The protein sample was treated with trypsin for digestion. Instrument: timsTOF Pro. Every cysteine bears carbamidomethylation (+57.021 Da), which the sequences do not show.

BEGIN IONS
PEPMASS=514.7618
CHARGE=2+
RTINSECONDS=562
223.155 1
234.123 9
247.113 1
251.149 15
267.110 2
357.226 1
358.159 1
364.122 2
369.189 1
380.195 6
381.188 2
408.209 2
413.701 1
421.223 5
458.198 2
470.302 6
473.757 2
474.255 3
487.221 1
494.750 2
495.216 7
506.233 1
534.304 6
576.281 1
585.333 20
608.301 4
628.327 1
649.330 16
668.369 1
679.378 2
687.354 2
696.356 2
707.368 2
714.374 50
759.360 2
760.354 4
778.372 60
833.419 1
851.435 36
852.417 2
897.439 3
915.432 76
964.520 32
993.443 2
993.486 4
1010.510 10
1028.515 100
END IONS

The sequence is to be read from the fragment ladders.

Charge 2+ and m/z 514.7618 put the neutral mass of the precursor at 1027.509 Da.

y series, read from the C-terminus, beginning at water plus a proton (19.018):
y? 421.223: +402.205 = a gap of unknown composition
y? 534.304: +113.081 = L/I
y? 649.330: +115.026 = D
y? 778.372: +129.042 = E
y? 915.432: +137.060 = H
Taking the last y ion from MH+ leaves 113.08 = L/I

b-ion ladder, read starting at the N-terminus, from a single proton (1.007):
b2 251.149: +250.142 = perhaps H + L/I (order unknown)
b3 380.195: +129.046 = E
b4 495.216: +115.021 = D
b5 608.301: +113.085 = L/I
b6 707.368: +99.067 = V
MH+ - H2O - last b ion: 303.14 = perhaps M(+15.99) + R (order unknown)

Together the steps give LHEDLV{303.14}, with each open stretch written as its mass. L stands for leucine or isoleucine, which have the same mass.

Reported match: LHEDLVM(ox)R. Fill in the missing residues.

303.14 = M(ox)R (calculated 303.137)
The whole peptide comes to 1027.512 Da, against 1027.509 measured.

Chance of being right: 99%
Interpreted peaks: y3 +VM(ox)R (421.223) | y4 +L (534.304) | y5 +D (649.330) | y6 +E (778.372) | y7 +H (915.432) | b2 +LH (251.149) | b3 +E (380.195) | b4 +D (495.216) | b5 +L (608.301) | b6 +V (707.368) | y4-CH4SO (470.302) | y5-CH4SO (585.333) | y6-CH4SO (714.374) | y7-CH4SO (851.435) | a2 (223.155) | a6 (679.378) | precursor (1028.515) | internal EDL (358.159)